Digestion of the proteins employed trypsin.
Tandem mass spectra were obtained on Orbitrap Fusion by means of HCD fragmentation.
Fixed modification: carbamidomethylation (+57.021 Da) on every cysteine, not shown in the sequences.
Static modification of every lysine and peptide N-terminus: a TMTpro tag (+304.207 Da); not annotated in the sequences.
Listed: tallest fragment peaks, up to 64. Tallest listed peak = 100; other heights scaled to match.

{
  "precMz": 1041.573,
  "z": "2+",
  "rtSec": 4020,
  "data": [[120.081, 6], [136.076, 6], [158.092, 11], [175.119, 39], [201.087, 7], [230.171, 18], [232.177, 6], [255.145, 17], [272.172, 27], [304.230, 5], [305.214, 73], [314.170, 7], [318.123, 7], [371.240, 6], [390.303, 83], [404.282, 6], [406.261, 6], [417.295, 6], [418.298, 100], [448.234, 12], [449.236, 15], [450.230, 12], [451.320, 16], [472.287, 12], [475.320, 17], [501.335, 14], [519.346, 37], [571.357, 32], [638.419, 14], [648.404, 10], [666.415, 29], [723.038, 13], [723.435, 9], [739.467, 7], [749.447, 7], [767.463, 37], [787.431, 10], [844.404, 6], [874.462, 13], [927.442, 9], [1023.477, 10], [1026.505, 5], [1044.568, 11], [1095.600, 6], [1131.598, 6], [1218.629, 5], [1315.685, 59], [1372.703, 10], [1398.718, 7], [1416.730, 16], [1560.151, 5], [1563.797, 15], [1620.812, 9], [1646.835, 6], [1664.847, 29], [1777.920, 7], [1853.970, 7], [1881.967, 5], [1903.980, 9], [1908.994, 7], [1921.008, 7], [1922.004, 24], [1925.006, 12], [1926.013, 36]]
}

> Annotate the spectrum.
y1	175.12
y2	272.17
y3	371.24
y4	472.29
y5	571.36
y7	787.43
y8	874.46
y10	1044.57
y11	1131.60
y12	1218.63
y13	1315.69
y14	1416.73
y15	1563.80
y16	1664.85
b1	418.30
b2	519.35
b3	666.42
b4	767.46
b8	1095.60
y1-NH3	158.09
y2-NH3	255.15
y14-H2O	1398.72
y16-H2O	1646.84
b2-H2O	501.34
b3-H2O	648.40
b4-H2O	749.45
a1	390.30
a3	638.42
a4	739.47
imm(F)	120.08
cleaved tag	305.21

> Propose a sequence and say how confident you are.
* ITFTPSSGISSEVTVPR	0.99